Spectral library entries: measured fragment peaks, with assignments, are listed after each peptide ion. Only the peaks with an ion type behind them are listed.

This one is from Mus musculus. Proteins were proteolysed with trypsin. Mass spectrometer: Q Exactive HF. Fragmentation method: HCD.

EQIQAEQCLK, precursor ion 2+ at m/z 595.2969
101.071; 22 imm Q
102.055; 26 a1
129.102; 41 y1-H2O
130.086; 32 y1-NH3
147.113; 53 y1
200.103; 9 int(QA)
230.112; 7 a2
240.098; 93 b2-H2O
241.079; 14 b2-NH3
242.150; 25 int(QI)
258.108; 65 b2
260.196; 15 y2
329.146; 13 int(QAE)
353.182; 28 b3-H2O
363.206; 23 y3
370.208; 7 int(QIQ)
401.199; 14 y7-H2O^2+
432.154; 11 int(AEQC)
474.238; 12 y4-NH3
491.266; 24 y4
552.275; 8 b5-H2O
602.296; 9 y5-H2O
620.308; 35 y5
691.342; 100 y6
801.391; 19 y7-H2O
802.380; 59 y7-NH3
819.403; 60 y7
932.486; 66 y8
Certainty: high, 99%